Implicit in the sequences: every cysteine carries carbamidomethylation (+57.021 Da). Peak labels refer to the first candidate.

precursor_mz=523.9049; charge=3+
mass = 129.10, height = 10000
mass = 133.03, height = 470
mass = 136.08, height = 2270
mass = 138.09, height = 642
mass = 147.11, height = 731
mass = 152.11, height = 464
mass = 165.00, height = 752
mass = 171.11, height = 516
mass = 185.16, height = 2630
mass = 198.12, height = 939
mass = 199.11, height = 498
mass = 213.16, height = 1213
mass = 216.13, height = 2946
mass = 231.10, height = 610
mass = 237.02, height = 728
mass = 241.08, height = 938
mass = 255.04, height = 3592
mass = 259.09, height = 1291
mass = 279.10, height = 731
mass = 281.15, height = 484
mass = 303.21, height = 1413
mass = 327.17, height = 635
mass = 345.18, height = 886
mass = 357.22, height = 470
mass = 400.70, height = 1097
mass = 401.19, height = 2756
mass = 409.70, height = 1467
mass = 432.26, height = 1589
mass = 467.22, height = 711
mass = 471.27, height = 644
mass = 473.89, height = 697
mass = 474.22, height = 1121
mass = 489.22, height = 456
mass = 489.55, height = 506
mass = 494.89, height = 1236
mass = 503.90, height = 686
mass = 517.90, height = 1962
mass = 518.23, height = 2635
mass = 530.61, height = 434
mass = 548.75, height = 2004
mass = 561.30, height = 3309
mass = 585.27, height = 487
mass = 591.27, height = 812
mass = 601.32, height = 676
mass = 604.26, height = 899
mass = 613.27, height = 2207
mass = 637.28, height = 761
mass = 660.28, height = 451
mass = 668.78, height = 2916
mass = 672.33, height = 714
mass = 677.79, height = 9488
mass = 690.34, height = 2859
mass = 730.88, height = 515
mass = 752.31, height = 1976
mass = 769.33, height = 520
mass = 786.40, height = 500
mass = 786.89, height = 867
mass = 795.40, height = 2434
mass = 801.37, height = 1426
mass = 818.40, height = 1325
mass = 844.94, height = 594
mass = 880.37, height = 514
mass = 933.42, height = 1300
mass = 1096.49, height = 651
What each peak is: 129.10 [y1-H2O], 677.79 [y10(2+)], 561.30 [y4], 216.13 [b2], 668.78 [y10-H2O(2+)], 690.34 [y5], 401.19 [y6-NH3(2+)], 518.23 [parent-NH3(3+)], 136.08 [immonium Y], 613.27 [y9(2+)], 548.75 [y8(2+)], 752.31 [b6], 517.90 [parent-H2O(3+)], 432.26 [y3], 409.70 [y6(2+)], 801.37 [y6-NH3], 303.21 [y2], 818.40 [y6], 933.42 [y7], 259.09 [int(EE)], 494.89 [y11(3+)], 474.22 [b4], 400.70 [y6-H2O(2+)], 198.12 [b2-H2O], 241.08 [int(EE-H2O)], 604.26 [y9-H2O(2+)], 345.18 [b3], 637.28 [b5], 147.11 [y1], 279.10 [int(YD)], 672.33 [y5-H2O], 467.22 [y7(2+)], 1096.49 [y8], 327.17 [b3-H2O], 231.10 [int(EE-CO)], 880.37 [b7], 199.11 [b2-NH3], 281.15 [y4(2+)], 152.11 [y2(2+)]
Best hit: SKEEYDQEEERK (99%)
Chemical formula: C64H100N18O28; Monoisotopic mass: 1568.6954 Da; Mass error: -1.6 ppm; Explained intensity: 76%; Backbone bonds with an ion: 11 of 11; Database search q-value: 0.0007; Species: Homo sapiens; Order taken from the database: none

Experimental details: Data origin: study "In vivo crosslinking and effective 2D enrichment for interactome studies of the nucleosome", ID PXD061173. The biological source of the sample is Homo sapiens. Experimental condition: strain: K562; material: whole cells; treatment: in vivo crosslinking with DSBSO; dose: 2 mM DSBSO; extract: DBCO bead affinity enrichment of crosslinked peptides, size exclusion fractionation; fraction: SEC fraction 9. The digestion used trypsin. Recorded with HCD fragmentation (instrument: Orbitrap Eclipse).